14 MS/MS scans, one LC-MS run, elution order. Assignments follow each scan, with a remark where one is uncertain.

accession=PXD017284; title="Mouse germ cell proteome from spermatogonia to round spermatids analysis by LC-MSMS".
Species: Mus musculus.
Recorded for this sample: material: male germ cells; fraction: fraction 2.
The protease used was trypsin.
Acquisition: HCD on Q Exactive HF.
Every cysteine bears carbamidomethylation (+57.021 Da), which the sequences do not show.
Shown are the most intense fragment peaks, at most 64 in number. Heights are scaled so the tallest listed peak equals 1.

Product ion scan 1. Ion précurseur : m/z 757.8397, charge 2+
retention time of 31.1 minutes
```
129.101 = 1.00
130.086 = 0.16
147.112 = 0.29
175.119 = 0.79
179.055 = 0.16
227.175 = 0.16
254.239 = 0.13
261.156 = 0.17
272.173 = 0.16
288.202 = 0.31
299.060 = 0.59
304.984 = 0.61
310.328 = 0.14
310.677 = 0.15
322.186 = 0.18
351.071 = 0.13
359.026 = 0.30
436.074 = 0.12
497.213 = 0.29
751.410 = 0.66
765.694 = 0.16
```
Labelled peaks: nothing assigned
Interpretation: none found

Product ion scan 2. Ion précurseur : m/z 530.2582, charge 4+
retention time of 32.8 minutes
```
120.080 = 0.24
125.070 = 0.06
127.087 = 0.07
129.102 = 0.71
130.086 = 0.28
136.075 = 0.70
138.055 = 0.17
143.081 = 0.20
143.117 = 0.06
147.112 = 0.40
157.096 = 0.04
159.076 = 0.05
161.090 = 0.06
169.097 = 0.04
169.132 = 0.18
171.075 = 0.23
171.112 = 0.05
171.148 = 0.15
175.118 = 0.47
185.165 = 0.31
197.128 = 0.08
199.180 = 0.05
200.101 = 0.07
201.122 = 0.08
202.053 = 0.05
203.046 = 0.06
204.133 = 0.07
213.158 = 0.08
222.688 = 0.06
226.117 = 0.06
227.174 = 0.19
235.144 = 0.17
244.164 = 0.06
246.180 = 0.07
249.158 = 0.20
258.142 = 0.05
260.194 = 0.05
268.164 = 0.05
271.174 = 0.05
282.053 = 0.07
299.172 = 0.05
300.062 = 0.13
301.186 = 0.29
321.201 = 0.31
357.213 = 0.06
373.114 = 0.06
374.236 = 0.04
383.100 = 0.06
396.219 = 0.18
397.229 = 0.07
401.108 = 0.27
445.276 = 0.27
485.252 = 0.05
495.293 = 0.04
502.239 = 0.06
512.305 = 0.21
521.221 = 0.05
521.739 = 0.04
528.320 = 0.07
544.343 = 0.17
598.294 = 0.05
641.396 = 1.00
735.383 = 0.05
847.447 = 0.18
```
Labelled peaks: nothing assigned
Interpretation: unidentified

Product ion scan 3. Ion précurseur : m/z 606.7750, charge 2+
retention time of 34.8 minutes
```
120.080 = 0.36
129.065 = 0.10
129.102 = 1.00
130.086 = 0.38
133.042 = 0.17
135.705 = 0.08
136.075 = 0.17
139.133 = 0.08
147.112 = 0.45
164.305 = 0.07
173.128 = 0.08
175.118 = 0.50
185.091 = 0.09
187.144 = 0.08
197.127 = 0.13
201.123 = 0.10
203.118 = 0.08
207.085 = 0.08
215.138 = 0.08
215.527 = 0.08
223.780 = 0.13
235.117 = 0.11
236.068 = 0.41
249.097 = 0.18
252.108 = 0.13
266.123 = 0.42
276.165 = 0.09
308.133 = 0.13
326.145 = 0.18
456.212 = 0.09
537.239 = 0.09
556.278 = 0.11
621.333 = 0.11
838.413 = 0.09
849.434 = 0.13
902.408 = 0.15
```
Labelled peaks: nothing assigned
Interpretation: none found

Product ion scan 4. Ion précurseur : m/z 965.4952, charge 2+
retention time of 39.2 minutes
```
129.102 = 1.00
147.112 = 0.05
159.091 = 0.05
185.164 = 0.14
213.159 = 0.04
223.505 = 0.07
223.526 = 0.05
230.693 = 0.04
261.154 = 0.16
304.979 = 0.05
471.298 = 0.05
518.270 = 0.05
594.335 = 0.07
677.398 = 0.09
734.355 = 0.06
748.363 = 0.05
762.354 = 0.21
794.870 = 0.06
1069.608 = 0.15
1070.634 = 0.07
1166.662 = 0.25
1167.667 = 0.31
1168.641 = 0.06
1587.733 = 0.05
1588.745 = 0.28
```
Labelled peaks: nothing assigned
Interpretation: unknown

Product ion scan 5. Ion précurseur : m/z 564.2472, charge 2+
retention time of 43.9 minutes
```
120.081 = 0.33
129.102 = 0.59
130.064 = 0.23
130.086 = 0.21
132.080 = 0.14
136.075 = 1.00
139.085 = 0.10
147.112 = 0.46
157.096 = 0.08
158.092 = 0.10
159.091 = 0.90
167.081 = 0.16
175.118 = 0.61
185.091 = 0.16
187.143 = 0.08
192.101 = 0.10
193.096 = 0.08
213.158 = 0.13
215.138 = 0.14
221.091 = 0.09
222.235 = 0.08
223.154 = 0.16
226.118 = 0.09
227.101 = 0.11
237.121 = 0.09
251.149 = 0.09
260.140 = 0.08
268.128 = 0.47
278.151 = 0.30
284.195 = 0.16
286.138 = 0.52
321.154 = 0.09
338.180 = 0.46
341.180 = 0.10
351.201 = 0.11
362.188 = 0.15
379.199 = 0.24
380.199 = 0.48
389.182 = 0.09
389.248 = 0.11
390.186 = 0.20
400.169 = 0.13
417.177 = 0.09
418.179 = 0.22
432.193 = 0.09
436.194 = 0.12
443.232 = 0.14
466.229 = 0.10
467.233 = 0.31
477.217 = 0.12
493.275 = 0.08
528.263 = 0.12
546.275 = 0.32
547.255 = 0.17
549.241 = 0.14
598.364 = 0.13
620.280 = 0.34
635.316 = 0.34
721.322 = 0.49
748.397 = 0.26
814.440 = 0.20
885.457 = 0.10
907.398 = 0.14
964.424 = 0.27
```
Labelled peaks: nothing assigned
Interpretation: unknown
Several fragments fit a peptide of similar m/z: LEHIMDLTR [z=2] - 175.118 y1+ | 389.248 y3+ | 493.275 b4+ | 635.316 y5+ | 748.397 y6+ | 885.457 y7+

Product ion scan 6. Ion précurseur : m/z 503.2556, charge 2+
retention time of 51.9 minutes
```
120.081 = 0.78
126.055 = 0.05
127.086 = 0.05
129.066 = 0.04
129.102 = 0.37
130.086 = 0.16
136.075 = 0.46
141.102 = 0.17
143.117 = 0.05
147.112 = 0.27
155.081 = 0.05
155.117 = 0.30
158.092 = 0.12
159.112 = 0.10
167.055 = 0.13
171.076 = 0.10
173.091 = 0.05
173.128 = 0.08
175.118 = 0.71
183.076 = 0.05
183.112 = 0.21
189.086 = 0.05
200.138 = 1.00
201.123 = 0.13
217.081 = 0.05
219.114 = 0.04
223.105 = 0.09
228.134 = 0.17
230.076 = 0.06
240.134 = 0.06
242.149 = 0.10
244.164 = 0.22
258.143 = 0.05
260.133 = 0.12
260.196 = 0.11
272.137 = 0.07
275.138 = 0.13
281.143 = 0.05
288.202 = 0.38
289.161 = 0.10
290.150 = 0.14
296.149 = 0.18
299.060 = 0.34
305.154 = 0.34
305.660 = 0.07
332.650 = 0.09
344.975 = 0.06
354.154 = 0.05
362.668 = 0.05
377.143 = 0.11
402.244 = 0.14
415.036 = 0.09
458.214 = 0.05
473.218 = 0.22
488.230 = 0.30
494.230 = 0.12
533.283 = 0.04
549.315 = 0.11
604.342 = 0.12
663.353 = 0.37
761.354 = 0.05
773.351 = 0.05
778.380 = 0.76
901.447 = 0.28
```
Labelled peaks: 175.118 y1+ | 289.161 y2+ | 402.244 y3+ | 549.315 y4+ | 663.353 y5+ | 778.380 y6+ | 228.134 b2+ | 158.092 y1-NH3+ | 272.137 y2-NH3+ | 761.354 y6-NH3+ | 200.138 a2+ | 377.143 int DNF | 120.081 imm. F
Interpretation: NIDNFLNR
Reliability: good, 95%
Modified residues: none
Mass error: -7.2 ppm
Bond coverage: 6 of 7
Residues whose order the peaks leave open: N1-I2

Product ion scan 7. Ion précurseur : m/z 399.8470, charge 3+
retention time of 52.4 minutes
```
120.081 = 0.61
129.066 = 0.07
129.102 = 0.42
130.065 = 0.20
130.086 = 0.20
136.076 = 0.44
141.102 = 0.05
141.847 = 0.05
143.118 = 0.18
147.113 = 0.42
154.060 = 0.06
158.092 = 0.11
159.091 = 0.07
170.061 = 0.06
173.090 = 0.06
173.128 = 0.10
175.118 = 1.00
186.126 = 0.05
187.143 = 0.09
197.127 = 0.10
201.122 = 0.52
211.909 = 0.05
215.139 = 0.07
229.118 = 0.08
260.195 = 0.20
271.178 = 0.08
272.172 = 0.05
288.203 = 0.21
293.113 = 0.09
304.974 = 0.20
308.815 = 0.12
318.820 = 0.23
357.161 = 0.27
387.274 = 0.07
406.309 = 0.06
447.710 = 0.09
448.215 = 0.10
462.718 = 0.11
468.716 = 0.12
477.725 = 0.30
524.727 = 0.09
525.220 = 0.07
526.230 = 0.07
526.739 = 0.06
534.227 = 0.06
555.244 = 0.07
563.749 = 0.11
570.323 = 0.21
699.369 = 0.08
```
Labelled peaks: nothing assigned
Interpretation: no confident match

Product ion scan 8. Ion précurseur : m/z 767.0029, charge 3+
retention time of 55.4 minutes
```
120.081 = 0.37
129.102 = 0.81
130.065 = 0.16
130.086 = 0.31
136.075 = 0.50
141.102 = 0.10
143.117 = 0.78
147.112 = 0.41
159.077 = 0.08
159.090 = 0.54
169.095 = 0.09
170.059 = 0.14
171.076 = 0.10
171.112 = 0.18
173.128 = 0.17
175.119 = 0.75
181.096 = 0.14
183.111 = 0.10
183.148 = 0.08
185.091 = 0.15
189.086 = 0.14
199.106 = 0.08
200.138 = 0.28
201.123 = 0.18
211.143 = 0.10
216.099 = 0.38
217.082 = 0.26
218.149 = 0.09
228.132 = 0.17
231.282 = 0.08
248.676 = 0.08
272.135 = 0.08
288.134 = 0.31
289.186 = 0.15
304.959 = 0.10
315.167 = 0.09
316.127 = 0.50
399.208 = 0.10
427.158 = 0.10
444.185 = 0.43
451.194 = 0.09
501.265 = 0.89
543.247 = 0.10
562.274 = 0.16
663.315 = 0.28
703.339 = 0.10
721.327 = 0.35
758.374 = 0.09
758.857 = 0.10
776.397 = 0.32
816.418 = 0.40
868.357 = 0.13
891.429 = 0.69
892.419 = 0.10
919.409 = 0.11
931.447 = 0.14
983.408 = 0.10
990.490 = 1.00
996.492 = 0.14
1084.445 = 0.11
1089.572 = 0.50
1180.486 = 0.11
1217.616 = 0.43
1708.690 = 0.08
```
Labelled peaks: nothing assigned
Interpretation: unassigned

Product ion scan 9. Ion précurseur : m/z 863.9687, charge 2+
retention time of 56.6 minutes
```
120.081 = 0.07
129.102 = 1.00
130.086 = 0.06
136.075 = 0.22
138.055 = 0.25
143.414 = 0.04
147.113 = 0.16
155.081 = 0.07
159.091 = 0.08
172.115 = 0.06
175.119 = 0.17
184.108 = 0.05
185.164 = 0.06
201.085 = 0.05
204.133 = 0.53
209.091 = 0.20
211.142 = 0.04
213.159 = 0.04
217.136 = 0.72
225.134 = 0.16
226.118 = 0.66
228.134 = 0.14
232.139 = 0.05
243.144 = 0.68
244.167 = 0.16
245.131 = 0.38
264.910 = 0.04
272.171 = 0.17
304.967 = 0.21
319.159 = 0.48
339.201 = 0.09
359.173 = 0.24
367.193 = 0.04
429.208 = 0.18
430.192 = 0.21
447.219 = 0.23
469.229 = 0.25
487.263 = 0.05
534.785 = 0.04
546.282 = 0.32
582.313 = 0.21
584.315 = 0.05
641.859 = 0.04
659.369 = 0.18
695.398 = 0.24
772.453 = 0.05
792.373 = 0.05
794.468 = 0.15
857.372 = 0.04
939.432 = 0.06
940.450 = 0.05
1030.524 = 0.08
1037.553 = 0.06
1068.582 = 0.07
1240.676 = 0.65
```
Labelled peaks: nothing assigned
Interpretation: unassigned

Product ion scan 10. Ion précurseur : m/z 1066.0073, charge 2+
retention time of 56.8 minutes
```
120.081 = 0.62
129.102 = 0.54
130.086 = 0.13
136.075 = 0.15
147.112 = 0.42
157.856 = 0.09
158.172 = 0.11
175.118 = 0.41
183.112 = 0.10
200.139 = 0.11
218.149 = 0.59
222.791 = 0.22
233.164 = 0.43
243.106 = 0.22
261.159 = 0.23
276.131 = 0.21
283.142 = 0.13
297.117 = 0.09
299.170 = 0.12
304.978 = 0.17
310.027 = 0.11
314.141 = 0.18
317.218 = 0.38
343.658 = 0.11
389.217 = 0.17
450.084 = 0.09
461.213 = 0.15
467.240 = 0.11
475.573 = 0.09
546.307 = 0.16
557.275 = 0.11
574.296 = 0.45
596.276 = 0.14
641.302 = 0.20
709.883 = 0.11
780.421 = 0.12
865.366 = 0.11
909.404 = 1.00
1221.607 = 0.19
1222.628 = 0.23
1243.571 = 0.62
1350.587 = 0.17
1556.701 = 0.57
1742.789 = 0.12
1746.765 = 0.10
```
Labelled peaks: nothing assigned
Interpretation: unknown

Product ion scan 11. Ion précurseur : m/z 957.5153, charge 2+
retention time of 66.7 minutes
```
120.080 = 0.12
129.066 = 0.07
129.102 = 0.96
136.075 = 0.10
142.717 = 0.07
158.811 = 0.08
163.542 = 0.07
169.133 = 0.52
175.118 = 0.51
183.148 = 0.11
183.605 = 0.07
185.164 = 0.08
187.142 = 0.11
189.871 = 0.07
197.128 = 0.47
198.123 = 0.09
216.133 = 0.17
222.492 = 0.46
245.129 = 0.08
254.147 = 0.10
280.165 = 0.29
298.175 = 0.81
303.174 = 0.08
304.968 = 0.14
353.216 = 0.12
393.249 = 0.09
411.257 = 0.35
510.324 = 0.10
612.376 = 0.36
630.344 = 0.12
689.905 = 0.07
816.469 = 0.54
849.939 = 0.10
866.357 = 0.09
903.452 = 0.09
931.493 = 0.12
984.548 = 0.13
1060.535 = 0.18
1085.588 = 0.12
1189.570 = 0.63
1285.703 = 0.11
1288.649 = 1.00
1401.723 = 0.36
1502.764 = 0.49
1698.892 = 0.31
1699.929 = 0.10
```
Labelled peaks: nothing assigned
Interpretation: no peptide assigned

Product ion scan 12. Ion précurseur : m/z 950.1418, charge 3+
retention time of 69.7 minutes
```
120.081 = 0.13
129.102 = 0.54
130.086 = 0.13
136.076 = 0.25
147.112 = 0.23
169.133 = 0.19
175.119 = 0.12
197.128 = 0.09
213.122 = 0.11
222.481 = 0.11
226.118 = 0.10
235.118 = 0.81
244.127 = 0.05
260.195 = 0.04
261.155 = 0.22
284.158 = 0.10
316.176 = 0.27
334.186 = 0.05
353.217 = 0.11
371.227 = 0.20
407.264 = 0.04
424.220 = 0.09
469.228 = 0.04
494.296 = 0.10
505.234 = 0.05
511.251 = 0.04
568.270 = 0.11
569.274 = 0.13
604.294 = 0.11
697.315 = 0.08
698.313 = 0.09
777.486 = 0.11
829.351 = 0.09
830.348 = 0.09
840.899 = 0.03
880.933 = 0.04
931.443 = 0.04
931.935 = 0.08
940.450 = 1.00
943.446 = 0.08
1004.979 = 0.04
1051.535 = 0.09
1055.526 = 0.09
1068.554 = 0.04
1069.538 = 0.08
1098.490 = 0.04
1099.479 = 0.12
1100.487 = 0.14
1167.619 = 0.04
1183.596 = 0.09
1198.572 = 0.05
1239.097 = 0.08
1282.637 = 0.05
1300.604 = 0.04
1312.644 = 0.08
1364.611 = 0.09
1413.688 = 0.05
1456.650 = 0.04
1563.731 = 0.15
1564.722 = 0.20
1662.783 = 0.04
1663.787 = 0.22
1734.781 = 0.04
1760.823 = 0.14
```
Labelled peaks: nothing assigned
Interpretation: unidentified

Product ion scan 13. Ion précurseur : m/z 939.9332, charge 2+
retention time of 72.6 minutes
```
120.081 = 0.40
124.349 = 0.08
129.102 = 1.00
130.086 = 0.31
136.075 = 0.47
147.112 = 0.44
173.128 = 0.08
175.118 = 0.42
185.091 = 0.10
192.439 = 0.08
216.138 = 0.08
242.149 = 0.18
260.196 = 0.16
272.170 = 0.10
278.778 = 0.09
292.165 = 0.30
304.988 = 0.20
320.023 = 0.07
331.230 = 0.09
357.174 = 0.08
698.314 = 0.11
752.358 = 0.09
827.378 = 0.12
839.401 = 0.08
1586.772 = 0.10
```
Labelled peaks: nothing assigned
Interpretation: no confident match

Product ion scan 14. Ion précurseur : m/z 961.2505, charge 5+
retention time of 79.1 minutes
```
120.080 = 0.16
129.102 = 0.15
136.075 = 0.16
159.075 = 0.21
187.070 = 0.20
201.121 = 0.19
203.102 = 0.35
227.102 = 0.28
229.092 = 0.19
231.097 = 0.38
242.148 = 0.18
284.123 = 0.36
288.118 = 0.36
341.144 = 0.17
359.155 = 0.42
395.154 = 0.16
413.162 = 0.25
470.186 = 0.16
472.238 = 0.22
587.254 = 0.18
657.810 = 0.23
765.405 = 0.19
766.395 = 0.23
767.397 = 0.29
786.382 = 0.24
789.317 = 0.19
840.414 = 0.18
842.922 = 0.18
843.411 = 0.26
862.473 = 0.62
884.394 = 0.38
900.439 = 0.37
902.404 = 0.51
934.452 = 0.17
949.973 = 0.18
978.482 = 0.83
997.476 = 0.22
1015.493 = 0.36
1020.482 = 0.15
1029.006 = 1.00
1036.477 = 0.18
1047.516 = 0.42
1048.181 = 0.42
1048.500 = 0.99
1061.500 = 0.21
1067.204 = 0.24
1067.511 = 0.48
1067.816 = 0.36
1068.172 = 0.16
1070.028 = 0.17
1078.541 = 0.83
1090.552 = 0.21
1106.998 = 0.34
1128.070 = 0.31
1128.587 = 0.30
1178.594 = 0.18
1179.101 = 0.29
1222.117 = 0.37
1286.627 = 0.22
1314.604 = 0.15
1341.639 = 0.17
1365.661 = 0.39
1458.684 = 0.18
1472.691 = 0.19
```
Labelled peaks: nothing assigned
Interpretation: not identified